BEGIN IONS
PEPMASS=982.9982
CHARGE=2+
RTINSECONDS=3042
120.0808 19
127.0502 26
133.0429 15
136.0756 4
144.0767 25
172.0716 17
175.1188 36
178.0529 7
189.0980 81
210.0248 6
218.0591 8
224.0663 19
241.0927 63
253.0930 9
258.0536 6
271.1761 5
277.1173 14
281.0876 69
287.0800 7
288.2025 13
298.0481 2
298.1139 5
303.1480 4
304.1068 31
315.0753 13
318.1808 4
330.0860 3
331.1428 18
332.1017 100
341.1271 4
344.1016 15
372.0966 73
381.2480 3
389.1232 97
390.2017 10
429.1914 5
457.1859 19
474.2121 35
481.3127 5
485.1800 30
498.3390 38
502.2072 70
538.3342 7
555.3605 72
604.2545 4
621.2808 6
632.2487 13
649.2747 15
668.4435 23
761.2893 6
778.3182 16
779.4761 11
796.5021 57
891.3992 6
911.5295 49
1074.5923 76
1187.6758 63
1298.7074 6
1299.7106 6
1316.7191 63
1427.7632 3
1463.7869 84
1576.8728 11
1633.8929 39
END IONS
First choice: (+57.02)-NC(+57.02)GLFELYDQLGPIIR
Reliability: 55%
Measured neutral mass: 1963.982 Da
Matched peaks: [(175.1188, "y1 +R"), (288.2025, "y2 +I"), (498.3390, "y4 +PI"), (555.3605, "y5 +G"), (668.4435, "y6 +L"), (796.5021, "y7 +Q"), (911.5295, "y8 +D"), (1074.5923, "y9 +Y"), (1187.6758, "y10 +L"), (1316.7191, "y11 +E"), (1463.7869, "y12 +F"), (1576.8728, "y13 +L"), (1633.8929, "y14 +G"), (172.0716, "b1 +(+57.02)-N"), (332.1017, "b2 +C(+57.02)"), (389.1232, "b3 +G"), (502.2072, "b4 +L"), (649.2747, "b5 +F"), (778.3182, "b6 +E"), (891.3992, "b7 +L"), (271.1761, "y2-NH3"), (481.3127, "y4-NH3"), (538.3342, "y5-NH3"), (779.4761, "y7-NH3"), (1298.7074, "y11-H2O"), (315.0753, "b2-NH3"), (372.0966, "b3-NH3"), (485.1800, "b4-NH3"), (632.2487, "b5-NH3"), (761.2893, "b6-NH3"), (144.0767, "a1"), (304.1068, "a2"), (474.2121, "a4"), (621.2808, "a5"), (218.0591, "int. C(+57.02)G"), (277.1173, "int. FE"), (318.1808, "int. GLF"), (331.1428, "int. C(+57.02)GL"), (381.2480, "int. LGPI"), (390.2017, "int. LFE"), (120.0808, "imm(F)"), (133.0429, "imm(C(cam))"), (136.0756, "imm(Y)"), (1299.7106, "y11-H2O M+1")]

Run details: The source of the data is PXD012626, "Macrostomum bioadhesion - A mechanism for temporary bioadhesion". The biological material was derived from Macrostomum lignano. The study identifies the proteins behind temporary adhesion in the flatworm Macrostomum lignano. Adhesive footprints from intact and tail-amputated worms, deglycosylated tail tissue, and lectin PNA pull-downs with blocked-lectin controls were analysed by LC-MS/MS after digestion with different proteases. The sample: strain: DV1; material: adhesive footprints. For digestion, trypsin was used. Acquisition details: instrument Q Exactive, fragmentation HCD.